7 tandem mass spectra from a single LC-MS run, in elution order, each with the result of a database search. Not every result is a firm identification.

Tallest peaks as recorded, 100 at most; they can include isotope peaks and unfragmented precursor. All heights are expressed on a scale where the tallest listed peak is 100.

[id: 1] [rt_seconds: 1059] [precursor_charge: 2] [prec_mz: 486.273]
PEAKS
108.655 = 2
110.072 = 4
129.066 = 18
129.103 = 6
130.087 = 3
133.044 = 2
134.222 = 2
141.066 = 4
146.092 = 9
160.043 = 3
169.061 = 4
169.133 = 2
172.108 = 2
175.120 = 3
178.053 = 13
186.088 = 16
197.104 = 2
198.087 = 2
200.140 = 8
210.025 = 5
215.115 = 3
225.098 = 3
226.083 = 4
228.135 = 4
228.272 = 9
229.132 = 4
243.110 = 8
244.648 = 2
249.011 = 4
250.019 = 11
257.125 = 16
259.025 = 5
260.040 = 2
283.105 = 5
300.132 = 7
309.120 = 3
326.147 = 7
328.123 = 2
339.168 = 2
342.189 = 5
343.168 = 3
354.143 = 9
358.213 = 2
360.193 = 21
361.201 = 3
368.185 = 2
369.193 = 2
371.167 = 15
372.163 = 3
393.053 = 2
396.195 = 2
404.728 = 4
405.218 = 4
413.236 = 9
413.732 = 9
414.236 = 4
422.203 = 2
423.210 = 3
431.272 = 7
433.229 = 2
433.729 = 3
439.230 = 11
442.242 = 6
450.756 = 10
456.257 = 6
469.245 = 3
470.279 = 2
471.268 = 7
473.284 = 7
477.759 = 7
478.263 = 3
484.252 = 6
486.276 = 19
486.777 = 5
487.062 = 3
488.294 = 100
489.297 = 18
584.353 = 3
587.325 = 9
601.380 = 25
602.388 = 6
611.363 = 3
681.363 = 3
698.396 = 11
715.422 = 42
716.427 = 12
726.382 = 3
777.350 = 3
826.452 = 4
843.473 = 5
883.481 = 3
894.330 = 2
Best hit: AGQNIGAGRK - very strong
Share of listed intensity explained: 66%
Bonds covered: 6 of 9
Interpreted peaks:
ion	m/z
b2	129.07
y1-H2O	129.10
y1-NH3	130.09
internal GQ	186.09
internal NI-CO	200.14
internal QN-CO	215.12
internal NI	228.14
a3	229.13
internal QN	243.11
y5^2+	244.65
b3	257.13
internal GQN	300.13
internal GAGR	342.19
b4-NH3	354.14
y7^2+	358.21
b4	371.17
y8-NH3^2+	413.73
y8-NH3^2+ iso1	414.24
y4	431.27
y9-NH3^2+	442.24
y9^2+	450.76
a5	456.26
y5-NH3	471.27
precursor-NH3^2+	477.76
precursor-NH3^2+ iso1	478.26
b5	484.25
precursor^2+	486.28
precursor^2+ iso1	486.78
y5	488.29
y5 iso1	489.30
y6-NH3	584.35
y6	601.38
y6 iso1	602.39
y7-NH3	698.40
y7	715.42
y7 iso1	716.43
y8-NH3	826.45
y8	843.47
y9-NH3	883.48

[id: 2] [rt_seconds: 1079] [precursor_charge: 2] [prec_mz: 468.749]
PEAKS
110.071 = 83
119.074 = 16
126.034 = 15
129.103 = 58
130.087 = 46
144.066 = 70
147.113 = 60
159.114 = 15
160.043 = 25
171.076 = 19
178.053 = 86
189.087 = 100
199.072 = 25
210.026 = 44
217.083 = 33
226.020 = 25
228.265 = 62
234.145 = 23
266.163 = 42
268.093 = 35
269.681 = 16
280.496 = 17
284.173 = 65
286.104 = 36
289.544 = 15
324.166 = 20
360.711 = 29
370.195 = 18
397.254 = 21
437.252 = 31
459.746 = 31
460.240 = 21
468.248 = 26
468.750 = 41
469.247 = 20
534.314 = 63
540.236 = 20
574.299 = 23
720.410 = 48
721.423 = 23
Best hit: DTSVHLHK - very strong
Share of listed intensity explained: 60%
Bonds covered: 5 of 7
Interpreted peaks:
ion	m/z
immonium H	110.07
y1-H2O	129.10
y1-NH3	130.09
y1	147.11
a2	189.09
b2-H2O	199.07
b2	217.08
y2-H2O	266.16
y2	284.17
b3-H2O	286.10
internal SVH	324.17
y6^2+	360.71
y3	397.25
internal SVHL	437.25
precursor-H2O^2+	459.75
precursor-NH3^2+	460.24
precursor^2+	468.75
y4	534.31
b5	540.24
y6	720.41

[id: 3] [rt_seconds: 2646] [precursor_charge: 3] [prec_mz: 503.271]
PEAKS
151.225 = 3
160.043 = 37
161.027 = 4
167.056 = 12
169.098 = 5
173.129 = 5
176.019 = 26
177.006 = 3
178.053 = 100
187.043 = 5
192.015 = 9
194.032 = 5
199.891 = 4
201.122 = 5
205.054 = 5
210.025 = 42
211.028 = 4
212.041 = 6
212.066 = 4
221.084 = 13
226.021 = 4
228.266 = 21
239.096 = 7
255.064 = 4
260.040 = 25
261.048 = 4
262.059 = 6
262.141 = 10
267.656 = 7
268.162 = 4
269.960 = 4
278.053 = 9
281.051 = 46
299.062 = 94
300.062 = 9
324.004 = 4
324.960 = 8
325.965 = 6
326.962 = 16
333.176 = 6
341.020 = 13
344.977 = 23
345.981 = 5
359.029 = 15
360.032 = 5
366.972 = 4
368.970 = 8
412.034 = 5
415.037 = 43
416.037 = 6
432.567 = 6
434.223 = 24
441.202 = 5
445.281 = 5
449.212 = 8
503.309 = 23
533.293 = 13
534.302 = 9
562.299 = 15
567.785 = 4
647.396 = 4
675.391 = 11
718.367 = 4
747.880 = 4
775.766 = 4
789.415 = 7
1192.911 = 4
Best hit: YREIINNAVTADK selected as M+1 - strong
Share of listed intensity explained: 12%
Bonds covered: 8 of 12
Interpreted peaks:
ion	m/z
y2	262.14
y3	333.18
y4	434.22
b3	449.21
y5	533.29
a4	534.30
b4	562.30
b5	675.39
y7	718.37
b6	789.42

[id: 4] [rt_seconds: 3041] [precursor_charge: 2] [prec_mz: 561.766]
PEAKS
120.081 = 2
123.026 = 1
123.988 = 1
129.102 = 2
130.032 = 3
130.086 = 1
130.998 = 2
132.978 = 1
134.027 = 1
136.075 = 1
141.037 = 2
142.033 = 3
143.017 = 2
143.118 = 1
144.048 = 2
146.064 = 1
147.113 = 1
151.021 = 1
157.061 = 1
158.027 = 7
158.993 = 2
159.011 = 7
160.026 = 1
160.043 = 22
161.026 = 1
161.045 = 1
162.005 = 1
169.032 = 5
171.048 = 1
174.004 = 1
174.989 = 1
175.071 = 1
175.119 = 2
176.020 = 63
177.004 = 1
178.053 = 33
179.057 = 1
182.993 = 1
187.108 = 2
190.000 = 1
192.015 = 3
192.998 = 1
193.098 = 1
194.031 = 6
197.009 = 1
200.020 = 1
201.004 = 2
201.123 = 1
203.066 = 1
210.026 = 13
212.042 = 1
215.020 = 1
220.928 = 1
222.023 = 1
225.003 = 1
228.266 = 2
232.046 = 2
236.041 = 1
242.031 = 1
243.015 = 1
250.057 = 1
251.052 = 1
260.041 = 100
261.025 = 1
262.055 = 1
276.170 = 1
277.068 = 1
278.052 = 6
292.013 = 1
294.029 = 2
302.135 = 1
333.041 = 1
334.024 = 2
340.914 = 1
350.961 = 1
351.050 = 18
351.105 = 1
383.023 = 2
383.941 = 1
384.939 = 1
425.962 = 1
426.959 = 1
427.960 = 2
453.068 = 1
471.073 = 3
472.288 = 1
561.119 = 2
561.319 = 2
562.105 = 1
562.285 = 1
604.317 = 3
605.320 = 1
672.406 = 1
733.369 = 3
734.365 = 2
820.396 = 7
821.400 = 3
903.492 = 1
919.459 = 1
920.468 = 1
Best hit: SDVSEGWSVR selected as M+1 - moderate
Interpreted peaks:
ion	m/z
a2	175.07
y1	175.12
b2	203.07
b3	302.14
y5	604.32
y5 iso1	605.32
y6	733.37
y6 iso1	734.37
y7	820.40
y7 iso1	821.40
y8	919.46
y8 iso1	920.47

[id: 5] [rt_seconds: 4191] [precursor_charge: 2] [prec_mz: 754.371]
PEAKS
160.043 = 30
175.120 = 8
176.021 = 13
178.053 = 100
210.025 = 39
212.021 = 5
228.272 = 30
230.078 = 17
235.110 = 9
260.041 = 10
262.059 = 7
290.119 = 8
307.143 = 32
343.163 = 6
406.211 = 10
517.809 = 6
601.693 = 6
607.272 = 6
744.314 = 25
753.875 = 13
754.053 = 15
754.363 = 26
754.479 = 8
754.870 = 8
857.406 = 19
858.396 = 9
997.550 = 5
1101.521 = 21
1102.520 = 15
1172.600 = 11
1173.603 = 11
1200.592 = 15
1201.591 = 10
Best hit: DVEREDIPFVC[Carbamidomethyl]K selected as M+1 - strong
Share of listed intensity explained: 32%
Bonds covered: 4 of 11
Interpreted peaks:
ion	m/z
y2-NH3	290.12
y2	307.14
y3	406.21
b6	744.31
b7	857.41
b9	1101.52
b9 iso1	1102.52
a10	1172.60
a10 iso1	1173.60
b10	1200.59
b10 iso1	1201.59

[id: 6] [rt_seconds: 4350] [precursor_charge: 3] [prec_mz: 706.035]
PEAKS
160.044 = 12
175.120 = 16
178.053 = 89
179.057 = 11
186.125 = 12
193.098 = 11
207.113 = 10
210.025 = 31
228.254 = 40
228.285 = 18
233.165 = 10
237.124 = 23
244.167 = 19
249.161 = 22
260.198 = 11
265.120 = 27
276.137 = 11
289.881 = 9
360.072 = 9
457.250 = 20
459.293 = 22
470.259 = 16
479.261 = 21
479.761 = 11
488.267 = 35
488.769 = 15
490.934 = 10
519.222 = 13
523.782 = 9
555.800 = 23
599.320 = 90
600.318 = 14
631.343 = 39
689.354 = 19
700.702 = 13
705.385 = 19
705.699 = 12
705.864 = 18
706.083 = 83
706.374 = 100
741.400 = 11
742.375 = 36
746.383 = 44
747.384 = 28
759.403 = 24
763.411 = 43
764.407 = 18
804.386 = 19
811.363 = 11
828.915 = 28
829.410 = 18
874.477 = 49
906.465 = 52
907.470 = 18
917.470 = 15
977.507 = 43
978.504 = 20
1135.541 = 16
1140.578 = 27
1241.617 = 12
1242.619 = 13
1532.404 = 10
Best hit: LRDVDFKTYAFQGDAQLK selected as M+1 - very strong
Share of listed intensity explained: 49%
Bonds covered: 10 of 17
Interpreted peaks:
ion	m/z
internal TY-CO	237.12
y2	260.20
internal TY	265.12
internal FQ	276.14
y4	459.29
b8-H2O^2+	479.26
b8-H2O^2+ iso1	479.76
b8^2+	488.27
b8^2+ iso1	488.77
b5	599.32
b5 iso1	600.32
y6	631.34
precursor^3+	705.70
y7-H2O	741.40
y7-NH3	742.38
b6	746.38
b6 iso1	747.38
y7	759.40
b14^2+	828.92
b14^2+ iso1	829.41
b7	874.48
y8	906.47
y8 iso1	907.47
y9	977.51
y9 iso1	978.50
y10	1140.58
y11	1241.62
y11 iso1	1242.62

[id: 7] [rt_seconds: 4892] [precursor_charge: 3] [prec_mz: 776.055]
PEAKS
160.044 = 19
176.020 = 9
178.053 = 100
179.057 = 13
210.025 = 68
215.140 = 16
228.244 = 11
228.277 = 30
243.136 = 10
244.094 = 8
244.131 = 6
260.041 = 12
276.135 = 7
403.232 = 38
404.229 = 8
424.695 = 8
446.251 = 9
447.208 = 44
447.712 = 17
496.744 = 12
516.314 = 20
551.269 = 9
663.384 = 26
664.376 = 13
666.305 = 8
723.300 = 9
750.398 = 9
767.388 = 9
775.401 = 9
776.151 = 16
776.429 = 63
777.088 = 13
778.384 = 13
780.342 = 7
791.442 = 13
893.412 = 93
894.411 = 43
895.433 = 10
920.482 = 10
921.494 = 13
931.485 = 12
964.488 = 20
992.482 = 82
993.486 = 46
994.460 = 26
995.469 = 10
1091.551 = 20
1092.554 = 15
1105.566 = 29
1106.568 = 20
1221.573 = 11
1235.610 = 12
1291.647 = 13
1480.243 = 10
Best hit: unassigned

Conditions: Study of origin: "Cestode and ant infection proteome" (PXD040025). Sample organism: Temnothorax nylanderi. The study asks how the cestode Anomotaenia brevis changes its ant intermediate host Temnothorax nylanderi, which lives longer and changes behaviour and colour when infected. Haemolymph proteomes of infected ants and uninfected ants were compared to find parasite-secreted proteins and shifts in host proteins. Haemolymph in ammonium bicarbonate, reduced (DTT), alkylated (iodoacetamide), LysC/trypsin digested, C18 StageTip; nanoLC 50 cm C18, 90 min gradient, Orbitrap Exploris 480 Top20 DDA with HCD. Peptides were generated by digestion with trypsin. Dissociation method: HCD.